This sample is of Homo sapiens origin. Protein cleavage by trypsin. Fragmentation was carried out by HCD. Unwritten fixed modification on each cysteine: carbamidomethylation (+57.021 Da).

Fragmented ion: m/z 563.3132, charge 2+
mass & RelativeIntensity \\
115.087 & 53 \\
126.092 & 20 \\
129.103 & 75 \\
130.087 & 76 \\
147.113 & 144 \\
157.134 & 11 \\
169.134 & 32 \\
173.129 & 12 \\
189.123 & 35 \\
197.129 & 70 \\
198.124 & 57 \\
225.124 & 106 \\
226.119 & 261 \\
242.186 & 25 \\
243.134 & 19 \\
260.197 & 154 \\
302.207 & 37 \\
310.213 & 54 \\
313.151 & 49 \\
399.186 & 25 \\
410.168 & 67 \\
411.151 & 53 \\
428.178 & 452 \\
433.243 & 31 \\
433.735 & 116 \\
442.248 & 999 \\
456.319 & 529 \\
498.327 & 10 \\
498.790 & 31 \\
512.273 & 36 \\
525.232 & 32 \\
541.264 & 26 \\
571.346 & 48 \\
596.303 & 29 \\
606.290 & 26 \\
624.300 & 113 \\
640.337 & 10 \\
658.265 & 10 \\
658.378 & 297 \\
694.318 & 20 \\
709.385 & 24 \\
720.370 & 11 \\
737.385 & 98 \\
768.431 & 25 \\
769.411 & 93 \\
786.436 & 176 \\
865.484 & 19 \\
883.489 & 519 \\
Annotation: 147.113 is y1 +K, 260.197 is y2 +L, 456.319 is y4 +PV, 571.346 is y5 +D, 658.378 is y6 +S, 786.436 is y7 +Q, 883.489 is y8 +P, 442.248 is y8^2+, 498.790 is y9^2+ +L, 243.134 is b2 +(+42.01)-SL, 129.103 is y1-18, 130.087 is y1-17, 242.186 is y2-18, 768.431 is y7-18, 769.411 is y7-17, 865.484 is y8-18, 433.243 is y8-18^2+, 433.735 is y8-17^2+, 225.124 is b2-18, 169.134 is int. PV-28, 197.129 is int. PV, 198.124 is int. PQ-28, 226.119 is int. PQ, 310.213 is int. PVL, 313.151 is int. PQS, 399.186 is int. SDPV, 428.178 is int. PQSD, 525.232 is int. PQSDP, 624.300 is int. PQSDPV
Matches:
  (+42.01)-SLPQSDPVLK - almost certain
Calculated mass: 1124.6077 Da | Intensity explained: 89% | Cleavages seen: 8 of 9 | Order taken from the database: P7-V8